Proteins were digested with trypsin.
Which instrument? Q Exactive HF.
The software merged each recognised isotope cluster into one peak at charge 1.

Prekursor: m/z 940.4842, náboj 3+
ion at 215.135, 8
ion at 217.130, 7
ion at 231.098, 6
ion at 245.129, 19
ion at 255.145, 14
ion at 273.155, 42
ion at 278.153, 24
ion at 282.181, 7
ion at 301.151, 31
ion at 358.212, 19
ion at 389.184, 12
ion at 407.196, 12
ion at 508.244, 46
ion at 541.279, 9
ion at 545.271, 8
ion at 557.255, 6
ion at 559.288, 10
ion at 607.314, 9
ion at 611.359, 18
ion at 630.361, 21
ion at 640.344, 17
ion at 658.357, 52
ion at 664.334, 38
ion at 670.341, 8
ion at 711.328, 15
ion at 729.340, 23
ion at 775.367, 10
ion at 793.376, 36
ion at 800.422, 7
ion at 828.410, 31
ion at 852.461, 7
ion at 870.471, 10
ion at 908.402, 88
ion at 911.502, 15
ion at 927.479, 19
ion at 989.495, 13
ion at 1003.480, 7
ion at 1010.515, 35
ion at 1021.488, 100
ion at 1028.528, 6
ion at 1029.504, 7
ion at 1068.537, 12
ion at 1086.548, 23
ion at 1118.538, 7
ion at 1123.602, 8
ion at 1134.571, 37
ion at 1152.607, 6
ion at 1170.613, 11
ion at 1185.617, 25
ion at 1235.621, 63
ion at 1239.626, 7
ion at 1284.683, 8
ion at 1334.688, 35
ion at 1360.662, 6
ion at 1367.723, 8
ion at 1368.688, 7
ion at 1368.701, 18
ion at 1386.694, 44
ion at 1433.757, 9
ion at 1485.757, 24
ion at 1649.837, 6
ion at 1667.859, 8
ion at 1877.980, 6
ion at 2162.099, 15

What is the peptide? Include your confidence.
GSGVPFLPGVSTASEVVTLLDEGVTEMK
Confidence in the match: 99%

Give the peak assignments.
231.098 -> internal TE | 245.129 -> internal PF | 273.155 -> a4 | 278.153 -> y2 | 301.151 -> b4 | 358.212 -> internal PFL | 389.184 -> y3-H2O | 407.196 -> y3 | 508.244 -> y4 | 545.271 -> b6 | 607.314 -> y5 | 611.359 -> internal PFLPGV | 630.361 -> a7 | 640.344 -> b7-H2O | 658.357 -> b7 | 664.334 -> y6 | 775.367 -> y7-H2O | 793.376 -> y7 | 908.402 -> y8 | 911.502 -> b10 | 1003.480 -> y9-H2O | 1021.488 -> y9 | 1134.571 -> y10 | 1152.607 -> b13-H2O | 1170.613 -> b13 | 1235.621 -> y11 | 1334.688 -> y12 | 1368.688 -> b15-H2O | 1386.694 -> b15 | 1433.757 -> y13 | 1485.757 -> b16 | 1649.837 -> y15 | 1667.859 -> b18-H2O | 2162.099 -> y21

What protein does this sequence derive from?
2-dehydro-3-deoxy-phosphogluconate aldolase (eda, A0ABY3Z8S6), residues 120 to 147.

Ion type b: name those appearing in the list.
b4, b6, b7, b10, b13, b15 and b16.